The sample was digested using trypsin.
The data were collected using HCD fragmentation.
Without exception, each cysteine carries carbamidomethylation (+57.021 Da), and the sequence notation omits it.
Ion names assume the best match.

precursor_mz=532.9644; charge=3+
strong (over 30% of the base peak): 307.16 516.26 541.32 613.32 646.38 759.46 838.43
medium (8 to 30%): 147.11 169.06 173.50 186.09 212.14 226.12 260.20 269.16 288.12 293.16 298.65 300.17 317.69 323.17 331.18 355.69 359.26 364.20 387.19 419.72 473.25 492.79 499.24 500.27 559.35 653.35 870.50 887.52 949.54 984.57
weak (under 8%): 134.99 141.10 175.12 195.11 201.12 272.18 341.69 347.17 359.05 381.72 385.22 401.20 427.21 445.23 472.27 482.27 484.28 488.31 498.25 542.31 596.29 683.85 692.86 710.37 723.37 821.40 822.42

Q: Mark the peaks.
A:
y1 147.11
b2-NH3 169.06
b2 186.09
internal PP 195.11
internal IS 201.12
internal PQ 226.12
y2 260.20
internal SAE 288.12
b6-NH3++ 298.65
b6++ 307.16
internal PPQ 323.17
internal KMA 331.18
b7-NH3++ 347.17
b7++ 355.69
y3 359.26
internal SAEV 387.19
internal ISAE 401.20
b8++ 419.72
b4-H2O 427.21
b4 445.23
y9-NH3++ 484.28
y4 488.31
y9++ 492.79
b5-H2O 498.25
b5-NH3 499.24
b5 516.26
y10++ 541.32
y5-NH3 542.31
y5 559.35
b6-NH3 596.29
b6 613.32
y6 646.38
b7 710.37
y7 759.46
b8-NH3 821.40
b8 838.43
y8-NH3 870.50
y8 887.52
y9 984.57

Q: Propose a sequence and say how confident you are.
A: GQKMAPPQISAEVLK
Estimated confidence: 99%

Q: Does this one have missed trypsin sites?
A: Missed cleavage count: 1; located after K3.

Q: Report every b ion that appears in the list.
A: b2, b4, b5, b6, b7 and b8.